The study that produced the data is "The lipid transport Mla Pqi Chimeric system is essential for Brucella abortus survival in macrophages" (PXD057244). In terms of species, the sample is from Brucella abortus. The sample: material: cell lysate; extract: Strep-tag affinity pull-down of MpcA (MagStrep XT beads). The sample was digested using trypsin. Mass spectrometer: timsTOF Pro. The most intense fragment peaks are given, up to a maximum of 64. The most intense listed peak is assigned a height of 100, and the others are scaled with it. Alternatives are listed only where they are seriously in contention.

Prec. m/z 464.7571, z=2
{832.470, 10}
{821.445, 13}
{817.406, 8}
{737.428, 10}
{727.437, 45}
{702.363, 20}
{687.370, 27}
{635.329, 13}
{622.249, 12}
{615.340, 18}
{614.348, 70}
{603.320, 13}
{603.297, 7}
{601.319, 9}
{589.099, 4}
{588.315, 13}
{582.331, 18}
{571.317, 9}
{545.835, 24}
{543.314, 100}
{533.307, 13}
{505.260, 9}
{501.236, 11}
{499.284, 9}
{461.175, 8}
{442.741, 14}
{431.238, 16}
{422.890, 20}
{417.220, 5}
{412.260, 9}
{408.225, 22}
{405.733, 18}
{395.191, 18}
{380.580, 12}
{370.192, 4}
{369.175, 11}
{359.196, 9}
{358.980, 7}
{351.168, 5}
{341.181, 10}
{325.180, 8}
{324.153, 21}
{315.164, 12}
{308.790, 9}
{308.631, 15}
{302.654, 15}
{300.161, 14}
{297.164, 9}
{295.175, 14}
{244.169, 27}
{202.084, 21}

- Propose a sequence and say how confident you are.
  SNLAIADPK
Posterior probability: 0.99
Other possibilities: nothing close

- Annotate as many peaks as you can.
  y2 +PK 244.17; y3 +D 359.20; y5 +IA 543.31; y6 +A 614.35; y7 +L 727.44; b2 +SN 202.08; b3 +L 315.16; b5 +AI 499.28; y3-H2O 341.18; b4-NH3 369.18

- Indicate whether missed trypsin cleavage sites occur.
  There are none.

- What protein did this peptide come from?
  Large ribosomal subunit protein uL24 (rplX, Q57CR9), residues 66 to 74.

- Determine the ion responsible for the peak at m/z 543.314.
  m/z 543.314 corresponds to y5, i.e. the last 5 residues (IADPK), charge 1+.

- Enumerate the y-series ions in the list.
  y2, y3, y5, y6 and y7.